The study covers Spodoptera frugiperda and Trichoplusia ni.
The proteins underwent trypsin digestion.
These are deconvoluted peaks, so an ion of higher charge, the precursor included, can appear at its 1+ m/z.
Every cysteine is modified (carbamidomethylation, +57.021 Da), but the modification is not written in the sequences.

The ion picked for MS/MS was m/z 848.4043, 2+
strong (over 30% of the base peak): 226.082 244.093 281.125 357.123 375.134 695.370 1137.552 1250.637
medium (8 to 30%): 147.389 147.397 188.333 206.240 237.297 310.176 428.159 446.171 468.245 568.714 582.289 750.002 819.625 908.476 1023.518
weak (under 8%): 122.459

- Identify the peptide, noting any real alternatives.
    ENMAINDNVLNASYK, high

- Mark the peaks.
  [(226.082, "b2-H2O"), (244.093, "b2"), (310.176, "y2"), (357.123, "b3-H2O"), (375.134, "b3"), (428.159, "b4-H2O"), (446.171, "b4"), (468.245, "y4"), (582.289, "y5"), (695.370, "y6"), (908.476, "y8"), (1023.518, "y9"), (1137.552, "y10"), (1250.637, "y11")]